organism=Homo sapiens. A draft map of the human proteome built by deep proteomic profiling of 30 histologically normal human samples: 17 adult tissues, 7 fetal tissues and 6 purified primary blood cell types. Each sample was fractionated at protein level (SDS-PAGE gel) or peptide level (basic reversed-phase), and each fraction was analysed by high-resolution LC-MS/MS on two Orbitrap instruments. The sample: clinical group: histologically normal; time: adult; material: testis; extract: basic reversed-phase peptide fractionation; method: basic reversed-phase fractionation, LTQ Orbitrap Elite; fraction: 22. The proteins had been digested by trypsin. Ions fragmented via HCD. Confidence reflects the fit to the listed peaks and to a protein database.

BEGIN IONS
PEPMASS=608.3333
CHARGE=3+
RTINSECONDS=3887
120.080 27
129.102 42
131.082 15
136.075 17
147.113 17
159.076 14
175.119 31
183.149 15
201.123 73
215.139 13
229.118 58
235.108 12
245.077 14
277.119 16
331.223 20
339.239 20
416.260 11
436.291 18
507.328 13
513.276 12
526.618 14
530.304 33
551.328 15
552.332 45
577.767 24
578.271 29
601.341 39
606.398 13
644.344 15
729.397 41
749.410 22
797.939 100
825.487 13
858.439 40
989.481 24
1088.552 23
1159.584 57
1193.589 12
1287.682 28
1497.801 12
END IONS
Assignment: VEPPLKAVMEQANLQR - high
PTMs: none; Formula: C79H135N23O24S; Calculated mass: 1821.9771 Da; Precursor error: +0.5 ppm; Intensity explained: 64%; Cleavages seen: 12 of 15; Protein: Heat shock 70 kDa protein 4L (HSPA4L, O95757); Position in protein: 317-332; Precursor neutral mass: 1821.978 Da; Stretches of unproven order: V1-E2, P4-L5, L14-Q15
Fragment assignments: 797.939 y14(2+), 201.123 a2, 229.118 b2, 1159.584 y10, 729.397 y6, 858.439 y7, 601.341 y5, 530.304 y4, 175.119 y1, 1287.682 y11, 989.481 y8, 1088.552 y9, 749.410 y13(2+), 339.239 int PLK, 436.291 int PPLK, 644.344 y11(2+), 606.398 int PPLKAV, 507.328 int PPLKA, 513.276 y4-NH3, 416.260 y3